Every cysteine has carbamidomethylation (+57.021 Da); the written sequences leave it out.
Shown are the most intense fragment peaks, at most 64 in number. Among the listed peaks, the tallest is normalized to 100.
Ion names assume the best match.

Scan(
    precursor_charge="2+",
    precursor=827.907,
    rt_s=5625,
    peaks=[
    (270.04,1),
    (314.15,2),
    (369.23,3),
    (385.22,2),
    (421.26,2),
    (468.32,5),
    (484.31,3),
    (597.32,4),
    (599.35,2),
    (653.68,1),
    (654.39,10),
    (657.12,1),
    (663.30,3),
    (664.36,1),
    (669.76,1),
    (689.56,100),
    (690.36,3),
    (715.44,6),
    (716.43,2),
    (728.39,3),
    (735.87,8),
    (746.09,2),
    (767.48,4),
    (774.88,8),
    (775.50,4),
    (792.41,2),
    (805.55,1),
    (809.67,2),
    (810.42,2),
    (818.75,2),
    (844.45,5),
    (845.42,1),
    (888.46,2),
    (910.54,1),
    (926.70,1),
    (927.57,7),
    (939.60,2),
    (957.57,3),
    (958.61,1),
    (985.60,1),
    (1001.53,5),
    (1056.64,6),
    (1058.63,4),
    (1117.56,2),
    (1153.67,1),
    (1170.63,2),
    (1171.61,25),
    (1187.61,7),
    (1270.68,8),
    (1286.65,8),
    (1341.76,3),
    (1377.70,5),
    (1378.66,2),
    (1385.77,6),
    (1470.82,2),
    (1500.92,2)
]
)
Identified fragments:
369.23 y3
468.32 y4
597.32 y5
654.39 y6
767.48 y7
927.57 y8
1056.64 y9
1171.61 y10
1270.68 y11
1341.76 y12
735.87 y13++
385.22 b4
484.31 b5
599.35 b6
728.39 b7
888.46 b8
1001.53 b9
1058.63 b10
1187.61 b11
1286.65 b12
1385.77 b13
1500.92 b14
Suggested sequence: AIEAVDECLGEVVDK[+8.0142] 0.99
Formula: C63[13C]6H115N15[15N]2O27S | Calculated mass: 1653.8011 Da | Bond coverage: 13 of 14 | Source protein: 2,3-bisphosphoglycerate-independent phosphoglycerate mutase (gpmI, P64269) | Location: 411-425 | Neutral mass: 1653.799 Da | Residues the ladder does not order: A1-I2

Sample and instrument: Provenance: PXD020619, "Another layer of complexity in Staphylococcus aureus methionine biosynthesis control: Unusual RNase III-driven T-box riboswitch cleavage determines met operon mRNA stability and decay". The sample is from Staphylococcus aureus subsp. aureus str. Newman. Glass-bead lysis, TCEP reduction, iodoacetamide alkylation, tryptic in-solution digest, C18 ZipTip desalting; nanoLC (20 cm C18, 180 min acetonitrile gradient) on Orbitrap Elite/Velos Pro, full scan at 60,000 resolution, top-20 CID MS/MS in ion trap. Digestion enzyme: trypsin. Fragmentation method: CID. MS2 resolution: low (0.5 m/z tolerance).